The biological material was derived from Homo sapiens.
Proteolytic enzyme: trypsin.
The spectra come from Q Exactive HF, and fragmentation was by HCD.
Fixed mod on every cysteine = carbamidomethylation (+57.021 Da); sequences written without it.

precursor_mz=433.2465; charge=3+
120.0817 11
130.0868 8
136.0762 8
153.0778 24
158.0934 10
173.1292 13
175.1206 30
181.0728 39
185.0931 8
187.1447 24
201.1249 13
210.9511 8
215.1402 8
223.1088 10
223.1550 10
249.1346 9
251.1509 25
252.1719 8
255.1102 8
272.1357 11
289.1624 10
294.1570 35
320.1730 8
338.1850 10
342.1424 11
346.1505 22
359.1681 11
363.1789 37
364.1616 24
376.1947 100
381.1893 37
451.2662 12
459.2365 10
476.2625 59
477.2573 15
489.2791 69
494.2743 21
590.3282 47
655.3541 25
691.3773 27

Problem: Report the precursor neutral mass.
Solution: A neutral mass of 1296.718 Da follows from (m/z − 1.00728) × 3.

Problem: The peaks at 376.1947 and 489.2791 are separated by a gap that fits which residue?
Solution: Between the peaks lies a gap of 113.0844, matching leucine or isoleucine (L/I), for which the residue mass is 113.0841.

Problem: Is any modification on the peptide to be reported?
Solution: Yes. Modification entry: carbamylation on the N-terminus.

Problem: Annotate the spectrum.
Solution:
a1+	153.0778
y1-NH3+	158.0934
internal LS-CO	173.1292
y1+	175.1206
b1+	181.0728
internal LT-CO	187.1447
internal LS	201.1249
internal LT	215.1402
y2-NH3+	272.1357
y2+	289.1624
b2+	294.1570
y3-NH3+	359.1681
b3-H2O+	363.1789
y3+	376.1947
b3+	381.1893
b4-H2O+	476.2625
y4+	489.2791
b4+	494.2743
y5+	590.3282
y6+	691.3773

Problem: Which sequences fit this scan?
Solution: [Carbamyl]-HLSLLTTLSNR
Assignment confidence: 0.90

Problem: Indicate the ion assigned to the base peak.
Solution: m/z 376.1947 is identified as y3+, representing the last 3 residues (SNR), charge 1+.

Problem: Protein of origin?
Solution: Vitamin D-binding protein (GC, P02774), residues 208 to 218.